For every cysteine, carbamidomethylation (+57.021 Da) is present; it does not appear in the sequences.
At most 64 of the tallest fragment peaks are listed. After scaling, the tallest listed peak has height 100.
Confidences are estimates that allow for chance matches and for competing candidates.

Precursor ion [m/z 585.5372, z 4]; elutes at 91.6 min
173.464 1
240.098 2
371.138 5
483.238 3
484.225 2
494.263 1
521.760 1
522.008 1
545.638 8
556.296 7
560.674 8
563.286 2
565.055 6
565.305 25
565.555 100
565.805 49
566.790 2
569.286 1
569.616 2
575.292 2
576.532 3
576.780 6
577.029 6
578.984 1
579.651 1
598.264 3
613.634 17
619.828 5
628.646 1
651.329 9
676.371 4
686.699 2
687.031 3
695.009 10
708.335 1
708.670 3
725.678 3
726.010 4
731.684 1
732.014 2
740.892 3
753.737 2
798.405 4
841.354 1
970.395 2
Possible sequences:
1) QQMLDQDELLASTRRDYEK | 99%
Modifications: none; Mass error: -1.1 ppm; Intensity explained: 24%; Bond coverage: 10 of 18; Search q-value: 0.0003
What each peak is: y9^2 563.286; y10^2 619.828; y11^2 676.371; y12^2 740.892; y12^3 494.263; y13^2 798.405; y14^3 575.292; y15^3 613.634; y16^3 651.329; y17^3 695.009; b18^3 731.684; b2-NH3 240.098; b3-NH3 371.138; b4-H2O 483.238; b4-NH3 484.225; b5-H2O 598.264; b7-H2O 841.354; b8-H2O 970.395; b18^3 iso1 732.014

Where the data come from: Sample source (organism): Mus musculus. Sample details: run type: fraction series; strain: C57BL/6; material: hippocampus; extract: synaptosome fraction; treatment: DSSO cross-linking; fraction: SCX fraction 18. Digestion of the proteins employed trypsin. How were the spectra acquired? On LTQ Orbitrap Elite, using CID.